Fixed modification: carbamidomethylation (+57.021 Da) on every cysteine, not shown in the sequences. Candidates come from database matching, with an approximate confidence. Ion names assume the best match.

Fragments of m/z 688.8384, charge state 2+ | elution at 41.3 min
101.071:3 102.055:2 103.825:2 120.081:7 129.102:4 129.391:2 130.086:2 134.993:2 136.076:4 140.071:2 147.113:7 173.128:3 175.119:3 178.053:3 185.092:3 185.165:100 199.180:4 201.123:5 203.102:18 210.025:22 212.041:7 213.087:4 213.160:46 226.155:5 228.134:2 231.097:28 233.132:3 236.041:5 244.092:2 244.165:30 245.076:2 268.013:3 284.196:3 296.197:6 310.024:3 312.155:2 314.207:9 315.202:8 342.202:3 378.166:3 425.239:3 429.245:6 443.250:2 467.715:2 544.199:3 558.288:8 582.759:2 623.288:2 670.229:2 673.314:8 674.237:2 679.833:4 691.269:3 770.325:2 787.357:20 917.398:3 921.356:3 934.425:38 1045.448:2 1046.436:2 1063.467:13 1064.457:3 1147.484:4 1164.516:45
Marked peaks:
- y(1) +K, 147.113
- y(2) +P, 244.165
- y(3) +A, 315.202
- y(4) +N, 429.245
- y(5) +E, 558.288
- y(6) +D, 673.314
- y(7) +N, 787.357
- y(8) +F, 934.425
- y(8)^2+, 467.715
- y(9) +E, 1063.467
- y(10) +T, 1164.516
- y(10)^2+, 582.759
- b(2) +LV, 213.160
- b(3) +T, 314.207
- b(4) +E, 443.250
- y(1)-H2O, 129.102
- y(1)-NH3, 130.086
- y(2)-H2O, 226.155
- y(7)-NH3, 770.325
- y(8)-NH3, 917.398
- y(9)-NH3, 1046.436
- y(10)-NH3, 1147.484
- y(11)-H2O^2+, 623.288
- b(3)-H2O, 296.197
- b(4)-H2O, 425.239
- b(9)-NH3, 1045.448
- a(2), 185.165
- precursor-H2O^2+, 679.833
- int(VT-CO), 173.128
- int(VT), 201.123
- int(TE-CO), 203.102
- int(TE-H2O), 213.087
- int(TE), 231.097
- int(EN), 244.092
- int(DE), 245.076
- int(TEF), 378.166
- E immonium, 102.055
- F immonium, 120.081
Top hit: LVTEFNDENAPK
Confidence: near certain
Modified residues: none | Theoretical neutral mass: 1375.6620 Da | Precursor mass error: +0.2 ppm | Explained intensity: 82% | Neutral mass: 1375.662 Da | Peptide ends: one end was not made by the enzyme | Residues whose order the peaks leave open: L1-V2

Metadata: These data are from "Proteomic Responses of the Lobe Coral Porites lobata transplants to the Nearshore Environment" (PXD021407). Organism(s): Porites lobata. Sample details: material: coral fragment; extract: host S9 post-mitochondrial protein fraction, tryptic digest. The digest was prepared with trypsin. Fragmentation was carried out by HCD, with Q Exactive as the instrument.